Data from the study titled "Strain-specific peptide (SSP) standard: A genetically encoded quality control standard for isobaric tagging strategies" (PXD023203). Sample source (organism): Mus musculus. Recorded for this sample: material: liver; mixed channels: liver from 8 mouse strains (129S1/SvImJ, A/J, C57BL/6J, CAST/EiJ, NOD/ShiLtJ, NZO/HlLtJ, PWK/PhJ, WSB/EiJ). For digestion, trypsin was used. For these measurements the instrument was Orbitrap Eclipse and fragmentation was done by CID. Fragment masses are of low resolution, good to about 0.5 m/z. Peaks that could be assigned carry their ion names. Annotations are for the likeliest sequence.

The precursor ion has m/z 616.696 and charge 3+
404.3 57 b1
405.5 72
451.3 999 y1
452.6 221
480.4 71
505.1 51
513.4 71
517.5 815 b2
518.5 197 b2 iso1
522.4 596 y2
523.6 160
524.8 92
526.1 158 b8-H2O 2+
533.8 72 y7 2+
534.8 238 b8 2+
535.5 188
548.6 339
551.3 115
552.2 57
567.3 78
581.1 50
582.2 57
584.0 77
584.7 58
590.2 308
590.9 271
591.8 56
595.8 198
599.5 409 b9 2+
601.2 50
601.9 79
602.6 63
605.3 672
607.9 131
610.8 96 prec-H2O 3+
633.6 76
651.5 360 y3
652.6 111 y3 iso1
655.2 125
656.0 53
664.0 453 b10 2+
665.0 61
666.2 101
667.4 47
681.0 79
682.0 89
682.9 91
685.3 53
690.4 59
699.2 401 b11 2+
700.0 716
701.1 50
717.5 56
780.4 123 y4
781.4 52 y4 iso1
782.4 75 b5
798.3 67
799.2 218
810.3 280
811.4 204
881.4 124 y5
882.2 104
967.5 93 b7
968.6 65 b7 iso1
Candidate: [TMTpro]-VIPPAGQTEEAK[TMTpro]
Certainty: high
Theoretical neutral mass: 1847.0650 Da; Bond coverage: 8 of 11; Organism: Mus musculus; Stretches of unproven order: P3-A5, G6-Q7